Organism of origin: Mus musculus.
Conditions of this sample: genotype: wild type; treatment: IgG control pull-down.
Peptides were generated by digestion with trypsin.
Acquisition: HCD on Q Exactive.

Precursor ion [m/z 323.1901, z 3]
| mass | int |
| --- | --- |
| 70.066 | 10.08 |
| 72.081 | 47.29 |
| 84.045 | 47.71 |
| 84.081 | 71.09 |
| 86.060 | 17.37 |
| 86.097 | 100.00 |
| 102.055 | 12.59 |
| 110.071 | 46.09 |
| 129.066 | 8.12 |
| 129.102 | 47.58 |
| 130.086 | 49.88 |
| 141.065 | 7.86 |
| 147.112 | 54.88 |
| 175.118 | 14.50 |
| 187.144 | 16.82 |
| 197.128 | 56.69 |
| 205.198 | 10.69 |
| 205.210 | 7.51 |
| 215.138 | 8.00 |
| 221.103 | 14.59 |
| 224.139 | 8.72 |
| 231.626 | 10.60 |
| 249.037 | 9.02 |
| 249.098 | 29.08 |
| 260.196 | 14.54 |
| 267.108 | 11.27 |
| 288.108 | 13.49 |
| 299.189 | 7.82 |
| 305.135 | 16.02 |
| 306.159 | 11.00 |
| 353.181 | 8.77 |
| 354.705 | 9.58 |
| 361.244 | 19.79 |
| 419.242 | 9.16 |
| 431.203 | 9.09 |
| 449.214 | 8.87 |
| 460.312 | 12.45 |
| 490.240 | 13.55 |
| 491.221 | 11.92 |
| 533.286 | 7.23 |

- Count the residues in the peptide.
  8 amino acid residues.

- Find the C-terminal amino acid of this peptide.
  The residue is lysine (K).

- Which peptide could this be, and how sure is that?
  {"QLEHVTIK": "high, 99%"}

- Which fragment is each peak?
  * 147.112 = y(1)
* 260.196 = y(2)
* 361.244 = y(3)
* 460.312 = y(4)
* 299.189 = y(5)++
* 129.102 = y(1)-H2O
* 130.086 = y(1)-NH3
* 354.705 = y(6)-H2O++
* 224.139 = b(2)-H2O
* 353.181 = b(3)-H2O
* 490.240 = b(4)-H2O
* 491.221 = b(4)-NH3
* 187.144 = int TI-CO
* 197.128 = int TI-H2O
* 215.138 = int TI
* 249.098 = int EH-H2O
* 267.108 = int EH
* 72.081 = V immonium
* 84.045 = E-H2O immonium
* 84.081 = K-NH3 immonium
* 86.097 = L/I immonium
* 102.055 = E immonium
* 110.071 = H immonium

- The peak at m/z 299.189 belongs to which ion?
  The ion y(5)++ accounts for m/z 299.189: the last 5 residues (HVTIK), charge 2+.

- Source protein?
  Laforin (Epm2a, Q9WUA5), residues 171 to 178.

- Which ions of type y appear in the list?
  y1, y2, y3, y4 and y5.